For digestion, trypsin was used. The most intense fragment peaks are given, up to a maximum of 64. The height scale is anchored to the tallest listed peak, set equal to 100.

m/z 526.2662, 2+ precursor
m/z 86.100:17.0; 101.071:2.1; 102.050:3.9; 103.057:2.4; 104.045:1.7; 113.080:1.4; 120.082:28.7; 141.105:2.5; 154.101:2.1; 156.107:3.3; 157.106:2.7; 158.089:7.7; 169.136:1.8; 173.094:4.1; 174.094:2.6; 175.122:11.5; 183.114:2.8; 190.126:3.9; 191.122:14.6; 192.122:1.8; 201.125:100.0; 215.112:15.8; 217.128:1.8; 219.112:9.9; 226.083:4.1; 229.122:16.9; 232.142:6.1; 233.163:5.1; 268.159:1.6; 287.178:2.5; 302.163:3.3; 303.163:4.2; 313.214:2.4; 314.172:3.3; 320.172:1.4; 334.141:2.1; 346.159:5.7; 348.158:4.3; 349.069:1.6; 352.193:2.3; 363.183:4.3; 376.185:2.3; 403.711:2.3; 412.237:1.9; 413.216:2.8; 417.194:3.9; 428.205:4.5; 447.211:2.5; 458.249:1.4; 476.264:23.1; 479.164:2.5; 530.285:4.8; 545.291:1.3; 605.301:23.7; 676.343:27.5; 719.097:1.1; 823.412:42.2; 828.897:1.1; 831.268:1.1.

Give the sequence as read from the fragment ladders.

The 2+ precursor at m/z 526.2662 corresponds to a neutral mass of 1050.518 Da.

y series, read from the C-terminus, starting from water plus a proton (19.018):
y1 175.122: +156.104 = R
y2 232.142: +57.020 = G
y3 363.183: +131.041 = M
y4 476.264: +113.081 = L/I
y5 605.301: +129.037 = E
y6 676.343: +71.042 = A
y7 823.412: +147.069 = F
MH+ exceeds the last y ion by 228.11, corresponding to possibly D + L/I, or E + V, or M + P (order not shown)

Take a proton (1.007) as the start and read the b series from the N-terminus:
b2 229.122: +228.115 = possibly D + L/I, or E + V (order not shown)
b3 376.185: +147.063 = F
b4 447.211: +71.026 = A

The steps fix <gap 228.115>FAELMGR, where a mass stands for residues that they leave open. Leu and Ile weigh the same, so both are written L.

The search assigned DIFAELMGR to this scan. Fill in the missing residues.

228.115: DI, 228.111 by calculation
Total: 1050.517 Da calculated, 1050.518 Da from the precursor.

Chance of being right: 0.99
Assignments:
120.082: imm. F
157.106: y1-H2O
158.089: y1-NH3
175.122: y1
201.125: a2
215.112: y2-NH3
219.112: internal-FA
229.122: b2
232.142: y2
303.163: y5++
314.172: internal-AEL
346.159: y3-NH3
348.158: internal-FAE
363.183: y3
376.185: b3
403.711: y7-NH3++
447.211: b4
458.249: y4-H2O
476.264: y4
605.301: y5
676.343: y6
823.412: y7